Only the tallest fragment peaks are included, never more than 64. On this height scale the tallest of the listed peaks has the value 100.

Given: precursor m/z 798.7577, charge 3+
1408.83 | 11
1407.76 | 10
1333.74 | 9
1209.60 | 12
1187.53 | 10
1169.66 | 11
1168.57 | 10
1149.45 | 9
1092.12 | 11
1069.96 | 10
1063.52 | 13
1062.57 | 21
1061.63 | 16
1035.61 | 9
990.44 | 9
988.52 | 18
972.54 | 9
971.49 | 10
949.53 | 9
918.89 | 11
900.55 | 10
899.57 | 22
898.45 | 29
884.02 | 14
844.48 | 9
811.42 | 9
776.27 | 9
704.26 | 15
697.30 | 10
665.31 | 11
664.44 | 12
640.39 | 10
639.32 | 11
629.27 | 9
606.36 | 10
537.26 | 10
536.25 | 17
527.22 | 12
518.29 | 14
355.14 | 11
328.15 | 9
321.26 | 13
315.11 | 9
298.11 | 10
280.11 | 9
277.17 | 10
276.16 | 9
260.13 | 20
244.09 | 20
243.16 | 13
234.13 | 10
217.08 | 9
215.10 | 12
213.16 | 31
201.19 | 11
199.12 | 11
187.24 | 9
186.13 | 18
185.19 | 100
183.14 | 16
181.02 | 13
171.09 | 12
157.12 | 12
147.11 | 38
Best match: VIEGTKTDGSPTFYSFKYLIK
Estimated probability: 0.99
PTMs: none | Theoretical neutral mass: 2393.2519 Da | Intensity explained: 40% | Backbone bonds with an ion: 11 of 20 | Source protein: Kininogen-1 (Kng1, O08677) | Protein positions: 59-79 | Measured neutral mass: 2393.251 Da | Order not fixed by the main ion series: V1-I2, E3-K6, T7-D8, G9-S10, P11-F13, Y18-L19
Marked peaks: 147.11 y1; 185.19 a2; 213.16 b2; 243.16 y2-NH3; 260.13 y2; 518.29 y4-H2O; 536.25 y4; 664.44 y5; 811.42 y6; 844.48 b8; 884.02 y15^2; 898.45 y7; 988.52 b10; 1061.63 y8; 1168.57 b12-H2O; 1333.74 b13

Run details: Organism of origin: Mus musculus. Cleavage enzyme: trypsin. Fragment m/z values are accurate only to about 0.5.